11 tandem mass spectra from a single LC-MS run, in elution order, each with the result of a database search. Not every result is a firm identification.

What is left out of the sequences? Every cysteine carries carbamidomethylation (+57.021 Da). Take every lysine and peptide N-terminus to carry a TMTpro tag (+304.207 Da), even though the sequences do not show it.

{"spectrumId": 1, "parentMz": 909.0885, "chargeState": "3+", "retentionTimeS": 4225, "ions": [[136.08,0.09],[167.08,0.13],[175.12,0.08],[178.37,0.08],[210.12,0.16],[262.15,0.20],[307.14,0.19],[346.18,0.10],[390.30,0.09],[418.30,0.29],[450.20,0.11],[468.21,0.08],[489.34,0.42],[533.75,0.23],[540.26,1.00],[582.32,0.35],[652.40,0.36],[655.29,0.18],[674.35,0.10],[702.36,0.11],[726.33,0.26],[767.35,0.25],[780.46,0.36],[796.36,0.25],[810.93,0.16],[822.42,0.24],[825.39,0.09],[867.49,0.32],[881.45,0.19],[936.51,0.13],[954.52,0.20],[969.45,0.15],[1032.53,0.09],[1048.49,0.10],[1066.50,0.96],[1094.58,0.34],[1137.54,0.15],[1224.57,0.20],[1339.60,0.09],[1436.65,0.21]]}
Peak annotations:
175.12: y1
346.18: y4
540.26: y6
655.29: y7
726.33: y8
825.39: y9
969.45: y11
1066.50: y12
533.75: y12++
1137.54: y13
418.30: b1
489.34: b2
652.40: b3
780.46: b4
867.49: b5
954.52: b6
1048.49: y12-H2O
936.51: b6-H2O
1094.58: b8-H2O
390.30: a1
450.20: internal-AYQS
136.08: immonium Y
Sequence: IAYQSSASPPDS[Phospho]APGSVAN[Deamidated]GHGGGR, very likely
PTMs: phosphorylation on S12 and deamidation on N19 | Precursor error: -1.1 ppm | Protein: Ubiquitin-associated protein 2 (Ubap2, Q91VX2)

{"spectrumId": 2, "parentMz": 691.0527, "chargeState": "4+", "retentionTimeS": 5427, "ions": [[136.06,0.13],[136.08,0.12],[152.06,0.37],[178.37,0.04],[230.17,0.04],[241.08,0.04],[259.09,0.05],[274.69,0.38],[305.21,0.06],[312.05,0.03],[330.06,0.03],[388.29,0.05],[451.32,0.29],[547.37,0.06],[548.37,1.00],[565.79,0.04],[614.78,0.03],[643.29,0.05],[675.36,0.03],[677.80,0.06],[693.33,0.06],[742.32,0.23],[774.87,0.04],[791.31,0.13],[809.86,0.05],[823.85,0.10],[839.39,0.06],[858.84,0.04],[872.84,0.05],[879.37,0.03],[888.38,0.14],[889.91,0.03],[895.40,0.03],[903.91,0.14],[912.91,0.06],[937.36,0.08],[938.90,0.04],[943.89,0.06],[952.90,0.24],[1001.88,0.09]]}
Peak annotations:
451.32: y1
548.37: y2
274.69: y2++
895.40: y12-H3PO4++
675.36: b4-H3PO4
614.78: b8-H3PO4++
643.29: b9-H3PO4++
791.31: b11-H3PO4++
872.84: b12-H3PO4++
937.36: b13-H3PO4++
1001.88: b14-H3PO4++
241.08: internal-EE-H2O
259.09: internal-EE
136.08: immonium Y
305.21: intact tag
Sequence: TAS[Phospho]ETRS[Phospho]EGS[Phospho]EYEEIPK, long shot; alternatively T[Phospho]ASETRS[Phospho]EGS[Phospho]EYEEIPK, long shot; alternatively TAS[Phospho]ET[Phospho]RSEGS[Phospho]EYEEIPK, long shot; alternatively TASET[Phospho]RS[Phospho]EGS[Phospho]EYEEIPK, long shot

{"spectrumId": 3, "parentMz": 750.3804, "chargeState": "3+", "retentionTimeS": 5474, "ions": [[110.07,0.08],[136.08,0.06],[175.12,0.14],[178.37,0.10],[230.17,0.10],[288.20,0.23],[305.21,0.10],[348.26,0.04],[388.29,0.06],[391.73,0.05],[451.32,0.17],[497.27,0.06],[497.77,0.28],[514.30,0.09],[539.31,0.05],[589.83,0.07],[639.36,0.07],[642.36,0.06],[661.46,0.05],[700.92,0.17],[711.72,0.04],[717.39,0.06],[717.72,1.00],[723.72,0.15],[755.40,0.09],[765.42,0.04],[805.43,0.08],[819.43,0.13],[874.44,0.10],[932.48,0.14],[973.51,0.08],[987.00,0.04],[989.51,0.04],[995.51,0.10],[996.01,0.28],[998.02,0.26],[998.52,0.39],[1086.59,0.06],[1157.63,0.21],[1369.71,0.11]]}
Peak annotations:
175.12: y1
288.20: y2
514.30: y4
642.36: y5
539.31: b2
391.73: b4++
497.77: b6++
589.83: b8++
639.36: b9++
497.27: y4-NH3
874.44: y7-H3PO4
973.51: y8-H3PO4
1086.59: y9-H3PO4
1157.63: y10-H3PO4
1369.71: y12-H3PO4
765.42: b4-NH3
755.40: b11-H3PO4++
819.43: b12-H3PO4++
932.48: b14-H3PO4++
348.26: a1
717.72: precursor-H3PO4+++
136.08: immonium Y
305.21: intact tag
Sequence: AYSRPDALVYS[Phospho]QPEIR, near certain
PTMs: phosphorylation on S11 | Precursor error: -0.9 ppm | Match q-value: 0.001 | Protein: Tyrosine-protein phosphatase non-receptor type 21 (Ptpn21, Q62136)

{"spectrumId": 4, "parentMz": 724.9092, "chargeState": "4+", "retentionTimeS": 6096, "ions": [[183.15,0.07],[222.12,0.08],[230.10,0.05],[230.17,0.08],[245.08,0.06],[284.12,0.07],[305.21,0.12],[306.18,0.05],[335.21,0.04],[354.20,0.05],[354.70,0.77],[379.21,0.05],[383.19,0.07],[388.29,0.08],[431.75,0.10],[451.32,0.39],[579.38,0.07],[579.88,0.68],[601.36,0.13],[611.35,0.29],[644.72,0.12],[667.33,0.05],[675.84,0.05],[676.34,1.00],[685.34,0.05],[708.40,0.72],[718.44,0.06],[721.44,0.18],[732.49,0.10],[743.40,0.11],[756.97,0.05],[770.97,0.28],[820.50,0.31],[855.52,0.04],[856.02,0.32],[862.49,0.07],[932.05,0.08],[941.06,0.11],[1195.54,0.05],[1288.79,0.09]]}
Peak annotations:
451.32: y1
611.35: y2
306.18: y2++
708.40: y3
354.70: y3++
579.88: b6++
721.44: b9++
770.97: b10++
820.50: b11++
856.02: b12++
941.06: b14-H3PO4++
284.12: internal-PGE
383.19: internal-PGEV
305.21: intact tag
Sequence: PGPGIKPGEVVATS[Phospho]PLPCK, very likely; alternatively PGPGIKPGEVVAT[Phospho]SPLPCK, long shot
PTMs: phosphorylation on S14 | Precursor error: -1.3 ppm | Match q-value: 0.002 | Protein: Inositol-3-phosphate synthase 1 (Isyna1, Q9JHU9)

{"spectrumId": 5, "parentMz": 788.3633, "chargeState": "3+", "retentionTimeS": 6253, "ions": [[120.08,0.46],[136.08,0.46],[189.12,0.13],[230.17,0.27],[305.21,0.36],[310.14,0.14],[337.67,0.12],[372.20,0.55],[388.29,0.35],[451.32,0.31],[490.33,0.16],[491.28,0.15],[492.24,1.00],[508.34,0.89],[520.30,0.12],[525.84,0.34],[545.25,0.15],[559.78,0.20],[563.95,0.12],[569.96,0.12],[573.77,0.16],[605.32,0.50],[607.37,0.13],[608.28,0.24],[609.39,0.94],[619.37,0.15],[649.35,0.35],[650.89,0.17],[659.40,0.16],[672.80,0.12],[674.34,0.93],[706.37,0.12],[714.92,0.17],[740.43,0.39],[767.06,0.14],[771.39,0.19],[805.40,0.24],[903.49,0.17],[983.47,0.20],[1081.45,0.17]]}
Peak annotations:
451.32: y1
508.34: y2
609.39: y3
740.43: y4
903.49: y5
491.28: b2
605.32: b3
1081.45: b7
490.33: y2-H2O
674.34: b4-H3PO4
771.39: b5-H3PO4
983.47: b7-H3PO4
310.14: internal-PPD
136.08: immonium Y
305.21: intact tag
Sequence: GENS[Phospho]PPDYSEYMTGK, near certain
PTMs: phosphorylation on S4 | Precursor error: -0.2 ppm | Protein: Transcriptional repressor protein YY1 (Yy1, Q00899)

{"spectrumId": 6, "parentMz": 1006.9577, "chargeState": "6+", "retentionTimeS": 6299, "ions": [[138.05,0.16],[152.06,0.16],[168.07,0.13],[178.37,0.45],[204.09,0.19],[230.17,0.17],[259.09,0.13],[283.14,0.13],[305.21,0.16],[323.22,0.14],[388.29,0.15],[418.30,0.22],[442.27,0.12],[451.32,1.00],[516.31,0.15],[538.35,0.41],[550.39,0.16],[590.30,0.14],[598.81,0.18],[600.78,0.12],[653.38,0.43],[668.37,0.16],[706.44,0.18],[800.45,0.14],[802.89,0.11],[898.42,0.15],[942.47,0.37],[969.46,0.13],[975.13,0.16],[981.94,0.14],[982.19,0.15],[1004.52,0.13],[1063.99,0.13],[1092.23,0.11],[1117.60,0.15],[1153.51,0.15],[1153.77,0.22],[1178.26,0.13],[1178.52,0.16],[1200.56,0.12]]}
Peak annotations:
451.32: y1
538.35: y2
653.38: y3
800.45: y4
598.81: y8++
442.27: b1
942.47: b5
1200.56: b7
600.78: b7++
590.30: y8-NH3++
283.14: internal-PGQ
305.21: intact tag
Sequence: HQWGEEEPNSQMEKDHNS[Phospho]EDEDEDKYADDIDMPGQNFDSK with an M+1 precursor, long shot; alternatively HQWGEEEPNS[Phospho]QMEKDHNSEDEDEDKYADDIDMPGQNFDSK with an M+1 precursor, long shot

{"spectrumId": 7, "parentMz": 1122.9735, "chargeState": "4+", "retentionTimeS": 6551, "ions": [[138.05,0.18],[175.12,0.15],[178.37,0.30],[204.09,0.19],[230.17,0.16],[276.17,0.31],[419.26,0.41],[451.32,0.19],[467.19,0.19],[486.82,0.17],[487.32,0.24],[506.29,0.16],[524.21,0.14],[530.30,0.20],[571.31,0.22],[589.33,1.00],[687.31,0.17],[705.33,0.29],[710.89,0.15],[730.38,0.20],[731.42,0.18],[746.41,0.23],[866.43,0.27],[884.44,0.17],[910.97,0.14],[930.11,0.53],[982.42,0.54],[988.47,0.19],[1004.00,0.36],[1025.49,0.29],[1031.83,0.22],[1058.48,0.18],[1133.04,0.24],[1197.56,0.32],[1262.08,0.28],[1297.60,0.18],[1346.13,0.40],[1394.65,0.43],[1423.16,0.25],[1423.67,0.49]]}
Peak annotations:
175.12: y1
530.30: y5
730.38: y7
988.47: y9
710.89: y10++
746.41: y11++
910.97: y14++
1004.00: y16++
1133.04: y18++
1197.56: y19++
1262.08: y20++
1297.60: y21++
1346.13: y22++
1394.65: y23++
930.11: y23+++
1423.16: y24++
419.26: b1
506.29: b2
687.31: b3
589.33: b3-H3PO4
982.42: b6-H3PO4
1423.67: y24++ isotope
Sequence: NST[Phospho]PS[Phospho]EPDS[Phospho]GQGPPAEEEEGEEEAAKEEAEAQGVR, very likely
PTMs: phosphorylation on T3, phosphorylation on S5 and phosphorylation on S9 | Precursor error: -1.2 ppm | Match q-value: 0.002 | Protein: Hepatoma-derived growth factor (Hdgf, P51859)

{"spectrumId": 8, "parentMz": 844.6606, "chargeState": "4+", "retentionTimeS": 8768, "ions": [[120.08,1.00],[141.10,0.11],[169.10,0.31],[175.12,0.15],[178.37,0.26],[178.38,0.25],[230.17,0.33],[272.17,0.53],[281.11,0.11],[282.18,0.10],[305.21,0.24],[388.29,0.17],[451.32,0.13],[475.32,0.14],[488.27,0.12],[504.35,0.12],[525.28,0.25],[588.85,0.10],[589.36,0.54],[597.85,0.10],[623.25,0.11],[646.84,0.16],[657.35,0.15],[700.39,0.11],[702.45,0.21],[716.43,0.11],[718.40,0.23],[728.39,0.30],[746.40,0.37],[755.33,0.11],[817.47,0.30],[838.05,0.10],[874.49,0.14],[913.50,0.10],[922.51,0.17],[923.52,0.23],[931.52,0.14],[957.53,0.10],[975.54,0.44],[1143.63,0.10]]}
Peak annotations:
175.12: y1
272.17: y2
623.25: y5
475.32: b2
589.36: b3
702.45: b4
817.47: b5
874.49: b6
975.54: b7
1143.63: b9
525.28: y5-H3PO4
646.84: y9-H3PO4++
957.53: b7-H2O
141.10: internal-PA-CO
169.10: internal-PA
282.18: internal-PAL
120.08: immonium F
305.21: intact tag
Sequence: GLNLDGTPALSTLGGFS[Phospho]PAS[Phospho]KPSS[Phospho]PR, toss-up; alternatively GLNLDGTPALS[Phospho]TLGGFSPAS[Phospho]KPSS[Phospho]PR, long shot; alternatively GLNLDGTPALSTLGGFS[Phospho]PAS[Phospho]KPS[Phospho]SPR, long shot; alternatively GLNLDGTPALST[Phospho]LGGFSPAS[Phospho]KPSS[Phospho]PR, long shot

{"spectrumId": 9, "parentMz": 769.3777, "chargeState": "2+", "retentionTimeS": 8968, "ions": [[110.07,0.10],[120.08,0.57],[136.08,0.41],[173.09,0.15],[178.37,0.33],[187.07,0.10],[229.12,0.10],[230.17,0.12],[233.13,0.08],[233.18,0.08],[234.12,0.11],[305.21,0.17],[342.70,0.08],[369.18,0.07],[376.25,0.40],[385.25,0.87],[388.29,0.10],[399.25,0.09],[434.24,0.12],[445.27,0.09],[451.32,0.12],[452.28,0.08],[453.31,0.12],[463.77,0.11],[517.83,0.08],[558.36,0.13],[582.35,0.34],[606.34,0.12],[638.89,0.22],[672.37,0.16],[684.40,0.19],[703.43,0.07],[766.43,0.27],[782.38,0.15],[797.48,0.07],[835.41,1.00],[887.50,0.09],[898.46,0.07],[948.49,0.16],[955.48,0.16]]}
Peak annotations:
376.25: b1
606.34: b3
835.41: b5
948.49: b6
120.08: immonium F
136.08: immonium Y
305.21: intact tag
Sequence: ATENDIYNFF, toss-up

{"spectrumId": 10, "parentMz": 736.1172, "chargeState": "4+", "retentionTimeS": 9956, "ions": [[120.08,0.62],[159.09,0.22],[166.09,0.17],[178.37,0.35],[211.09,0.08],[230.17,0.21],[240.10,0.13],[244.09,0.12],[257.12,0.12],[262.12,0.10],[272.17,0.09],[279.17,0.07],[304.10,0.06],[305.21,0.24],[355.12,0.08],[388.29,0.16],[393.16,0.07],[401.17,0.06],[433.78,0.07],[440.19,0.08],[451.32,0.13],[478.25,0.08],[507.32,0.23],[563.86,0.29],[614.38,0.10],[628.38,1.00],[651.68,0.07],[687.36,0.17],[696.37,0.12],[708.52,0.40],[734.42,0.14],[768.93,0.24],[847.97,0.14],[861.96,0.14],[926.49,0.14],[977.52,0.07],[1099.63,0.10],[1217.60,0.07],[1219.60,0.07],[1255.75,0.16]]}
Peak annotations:
166.09: y1
279.17: y2
433.78: b2++
507.32: b3++
563.86: b4++
1255.75: b5
628.38: b5++
734.42: b7++
768.93: b8-H3PO4++
861.96: b9-H3PO4++
926.49: b10-H3PO4++
244.09: internal-DQ
257.12: internal-QQ
120.08: immonium F
159.09: immonium W
305.21: intact tag
Sequence: KEFLEPDS[Phospho]WETLDQQQLF, near certain
PTMs: phosphorylation on S8 | Precursor error: -1.6 ppm | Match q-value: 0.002 | Protein: Nucleobindin-2 (Nucb2, P81117)

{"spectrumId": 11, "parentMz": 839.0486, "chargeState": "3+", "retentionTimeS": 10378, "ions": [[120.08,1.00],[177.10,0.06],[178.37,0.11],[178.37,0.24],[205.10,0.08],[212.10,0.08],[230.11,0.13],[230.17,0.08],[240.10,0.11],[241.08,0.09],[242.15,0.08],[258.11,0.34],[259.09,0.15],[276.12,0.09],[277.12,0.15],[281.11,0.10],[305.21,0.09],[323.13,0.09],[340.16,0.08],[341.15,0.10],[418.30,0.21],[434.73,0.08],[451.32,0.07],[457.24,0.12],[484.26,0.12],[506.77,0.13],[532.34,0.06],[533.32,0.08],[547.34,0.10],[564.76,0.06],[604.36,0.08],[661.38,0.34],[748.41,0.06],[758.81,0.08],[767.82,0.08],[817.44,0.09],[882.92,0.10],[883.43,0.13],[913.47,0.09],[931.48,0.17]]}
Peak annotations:
276.12: y2
418.30: b1
547.34: b2
604.36: b3
661.38: b4
748.41: b5
258.11: y2-H2O
259.09: y2-NH3
817.44: b6-H3PO4
931.48: b7-H3PO4
212.10: internal-QT-H2O
230.11: internal-QT
242.15: internal-QI
277.12: internal-FE
120.08: immonium F
305.21: intact tag
Sequence: IEGGSS[Phospho]NVFSMFEQTQIQE, likely

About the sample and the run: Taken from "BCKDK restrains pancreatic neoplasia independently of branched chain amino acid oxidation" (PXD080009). Sampled organism(s): Mus musculus. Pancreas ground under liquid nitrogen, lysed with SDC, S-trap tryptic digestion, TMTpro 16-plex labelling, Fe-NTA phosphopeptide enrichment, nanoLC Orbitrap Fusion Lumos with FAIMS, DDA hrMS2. Protease used: trypsin. The instrument in this experiment was Orbitrap Fusion Lumos; ions were fragmented by HCD.